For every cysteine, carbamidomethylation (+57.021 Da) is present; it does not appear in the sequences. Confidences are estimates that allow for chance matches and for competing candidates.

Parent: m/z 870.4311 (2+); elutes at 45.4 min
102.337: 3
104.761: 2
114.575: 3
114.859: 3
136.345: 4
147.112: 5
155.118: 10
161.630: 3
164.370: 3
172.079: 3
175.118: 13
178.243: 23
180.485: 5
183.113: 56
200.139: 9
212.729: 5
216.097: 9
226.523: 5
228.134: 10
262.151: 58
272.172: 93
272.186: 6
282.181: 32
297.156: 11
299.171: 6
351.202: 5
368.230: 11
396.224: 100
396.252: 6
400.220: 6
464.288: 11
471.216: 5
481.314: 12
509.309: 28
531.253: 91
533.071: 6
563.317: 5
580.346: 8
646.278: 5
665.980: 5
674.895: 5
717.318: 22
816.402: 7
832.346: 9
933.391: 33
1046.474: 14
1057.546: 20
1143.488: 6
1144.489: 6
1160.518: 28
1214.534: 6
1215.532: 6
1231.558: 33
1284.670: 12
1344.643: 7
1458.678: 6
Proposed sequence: [Delta:H(2)C(2)]-VGVNIANITDADGPDSR [very likely]
Modified residues: an acetaldehyde adduct on the N-terminus | Theoretical neutral mass: 1738.8486 Da | Bond coverage: 13 of 16
Peaks accounted for:
  396.224 b4
  531.253 y5
  262.151 y2
  183.113 b2
  933.391 y9
  1231.558 y12
  282.181 b3
  509.309 b5
  1160.518 y11
  717.318 y7
  1046.474 y10
  175.118 y1
  481.314 a5
  368.230 a4
  228.134 int. NI
  155.118 a2
  832.346 y8
  200.139 int. NI-28
  580.346 b6
  1344.643 y13
  1458.678 y14
  299.171 int. NIA
  1144.489 y11-17 isotope
  1143.488 y11-17
  1215.532 y12-17 isotope
  1214.534 y12-17
  400.220 int. ANIT
  646.278 y6
  563.317 b6-17

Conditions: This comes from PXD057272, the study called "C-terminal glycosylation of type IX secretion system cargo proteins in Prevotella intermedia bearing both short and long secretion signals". The material is from Prevotella intermedia ATCC 25611 = DSM 20706. Proteins were subjected to digestion with trypsin. The spectra were recorded on Orbitrap Fusion Lumos.